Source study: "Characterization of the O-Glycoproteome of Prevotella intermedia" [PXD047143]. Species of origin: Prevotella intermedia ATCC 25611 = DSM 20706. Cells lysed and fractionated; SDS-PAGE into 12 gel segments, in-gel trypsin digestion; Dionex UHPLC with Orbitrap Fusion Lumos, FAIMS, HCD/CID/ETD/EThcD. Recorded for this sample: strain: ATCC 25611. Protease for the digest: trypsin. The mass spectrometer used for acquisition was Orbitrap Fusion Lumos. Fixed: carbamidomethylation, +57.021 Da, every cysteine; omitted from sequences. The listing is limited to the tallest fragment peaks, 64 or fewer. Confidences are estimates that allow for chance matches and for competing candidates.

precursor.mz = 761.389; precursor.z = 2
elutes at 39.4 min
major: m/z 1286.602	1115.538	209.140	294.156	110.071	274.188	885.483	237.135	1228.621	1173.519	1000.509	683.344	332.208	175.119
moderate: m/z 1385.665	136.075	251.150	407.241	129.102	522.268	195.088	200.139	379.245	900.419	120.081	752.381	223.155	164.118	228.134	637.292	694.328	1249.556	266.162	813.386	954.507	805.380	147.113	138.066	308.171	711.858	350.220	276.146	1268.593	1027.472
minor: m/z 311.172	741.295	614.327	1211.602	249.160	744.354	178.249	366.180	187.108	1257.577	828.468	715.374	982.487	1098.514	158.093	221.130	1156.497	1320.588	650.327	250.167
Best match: VGHLDN[Deamidated]GLTYYIR
Match confidence: almost certain
Other contenders: n/a
PTMs: deamidation on N6
Calculated monoisotopic mass: 1520.7623 Da
Bonds covered: 10 of 12
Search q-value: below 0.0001
Neutral mass: 1520.763 Da
Order not fixed by the main ion series: Y10-I12
Explained peaks: 175.119 -> y1, 614.327 -> y4, 715.374 -> y5, 828.468 -> y6, 885.483 -> y7, 1000.509 -> y8, 1115.538 -> y9, 1228.621 -> y10, 683.344 -> y11++, 711.858 -> y12++, 294.156 -> b3, 407.241 -> b4, 522.268 -> b5, 637.292 -> b6, 158.093 -> y1-NH3, 1098.514 -> y9-NH3, 1211.602 -> y10-NH3, 276.146 -> b3-H2O, 129.102 -> a2, 266.162 -> a3, 379.245 -> a4, 752.381 -> precursor-H2O++, 195.088 -> internal-GH, 223.155 -> internal-HL-CO, 251.150 -> internal-HL, 308.171 -> internal-GHL, 366.180 -> internal-HLD, 110.071 -> immonium H, 136.075 -> immonium Y